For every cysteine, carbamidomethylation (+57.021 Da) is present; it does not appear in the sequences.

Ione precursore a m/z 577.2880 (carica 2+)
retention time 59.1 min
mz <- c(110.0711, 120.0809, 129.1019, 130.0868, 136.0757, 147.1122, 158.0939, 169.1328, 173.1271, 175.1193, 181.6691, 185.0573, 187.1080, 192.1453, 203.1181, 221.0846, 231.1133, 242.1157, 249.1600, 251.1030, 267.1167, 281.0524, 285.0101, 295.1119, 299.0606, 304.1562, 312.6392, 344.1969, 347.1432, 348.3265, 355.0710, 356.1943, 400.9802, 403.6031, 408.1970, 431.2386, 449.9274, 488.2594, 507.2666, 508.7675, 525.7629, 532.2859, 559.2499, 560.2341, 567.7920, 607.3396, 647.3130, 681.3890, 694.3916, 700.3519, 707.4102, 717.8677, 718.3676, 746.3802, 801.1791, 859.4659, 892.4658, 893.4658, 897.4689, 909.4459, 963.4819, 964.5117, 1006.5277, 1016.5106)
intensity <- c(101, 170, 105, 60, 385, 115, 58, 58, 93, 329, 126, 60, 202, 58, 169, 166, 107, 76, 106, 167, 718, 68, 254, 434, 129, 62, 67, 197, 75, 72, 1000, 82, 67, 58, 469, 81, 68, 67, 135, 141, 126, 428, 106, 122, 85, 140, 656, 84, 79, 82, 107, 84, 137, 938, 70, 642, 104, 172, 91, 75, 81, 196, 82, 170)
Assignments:
175.1193 → y1
431.2386 → y4
532.2859 → y5
647.3130 → y6
746.3802 → y7
859.4659 → y8
1006.5277 → y9
295.1119 → b2
408.1970 → b3
507.2666 → b4
158.0939 → y1-NH3
231.1133 → b2-CH4SO
344.1969 → b3-CH4SO
267.1167 → a2
120.0809 → imm F
First choice: M(ox)FLVDTAQGR
Confidence in the match: confident
Formula: C49H80N14O16S
Calculated monoisotopic mass: 1152.5597 Da
Error: +1.5 ppm
Explained intensity: 46%
Cleavages seen: 7 of 9
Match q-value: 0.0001
Source protein: Glutamate synthase [NADPH] large chain (gltB, P96218)
Protein's organism: Mycobacterium tuberculosis
Order not shown by the fragments: A7-G9

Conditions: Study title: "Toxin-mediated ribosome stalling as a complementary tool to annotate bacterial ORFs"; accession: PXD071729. The sample originates from Mycobacterium tuberculosis H37Rv. The digesting enzyme was trypsin. Analysis was carried out on Orbitrap Eclipse.